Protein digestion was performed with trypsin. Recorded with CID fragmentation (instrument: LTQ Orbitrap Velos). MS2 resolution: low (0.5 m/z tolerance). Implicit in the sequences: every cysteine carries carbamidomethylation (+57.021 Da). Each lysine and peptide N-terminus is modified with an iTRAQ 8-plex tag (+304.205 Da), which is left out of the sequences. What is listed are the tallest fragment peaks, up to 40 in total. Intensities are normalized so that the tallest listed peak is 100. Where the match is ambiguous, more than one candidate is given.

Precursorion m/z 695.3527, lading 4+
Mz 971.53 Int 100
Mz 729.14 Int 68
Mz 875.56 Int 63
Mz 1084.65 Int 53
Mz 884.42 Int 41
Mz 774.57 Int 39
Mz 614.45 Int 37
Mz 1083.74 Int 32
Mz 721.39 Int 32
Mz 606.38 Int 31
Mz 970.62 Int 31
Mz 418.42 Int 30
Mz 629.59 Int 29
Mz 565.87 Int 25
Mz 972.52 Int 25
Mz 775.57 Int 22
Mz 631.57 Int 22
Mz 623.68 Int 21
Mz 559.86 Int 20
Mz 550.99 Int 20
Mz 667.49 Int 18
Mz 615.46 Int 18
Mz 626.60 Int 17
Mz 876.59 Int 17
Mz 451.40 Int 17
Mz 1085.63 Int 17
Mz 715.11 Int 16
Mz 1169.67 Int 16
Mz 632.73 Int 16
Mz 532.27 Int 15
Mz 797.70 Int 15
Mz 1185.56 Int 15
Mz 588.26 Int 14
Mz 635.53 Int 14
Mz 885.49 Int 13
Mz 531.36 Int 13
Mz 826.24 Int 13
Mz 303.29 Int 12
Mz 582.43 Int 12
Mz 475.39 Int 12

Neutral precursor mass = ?
The m/z less the proton mass (1.00728), all multiplied by 4, is 2777.382 Da.

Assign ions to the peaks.
303.29 is y2 | 606.38 is y5 | 721.39 is y6 | 884.42 is y7 | 971.53 is y8 | 1084.65 is y9 | 1185.56 is y10 | 635.53 is y16³⁺ | 475.39 is b2 | 631.57 is b4 | 875.56 is b6 | 729.14 is b11²⁺ | 797.70 is b12²⁺ | 532.27 is b12³⁺ | 565.87 is b13³⁺ | 826.24 is b20³⁺ | 588.26 is y5-H2O | 876.59 is b6+i | 885.49 is y7+i | 972.52 is y8+i | 1085.63 is y9+i

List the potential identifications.
GIVGEDTRNPLHTLSYDSSEQR - very strong, 99%

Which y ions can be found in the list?
y2, y5, y6, y7, y8, y9, y10 and y16.

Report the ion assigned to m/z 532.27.
Ion: b12³⁺. m/z: 532.27. Corresponds to the first 12 residues (GIVGEDTRNPLH), charge 3+.

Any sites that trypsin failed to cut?
1 missed, following R8.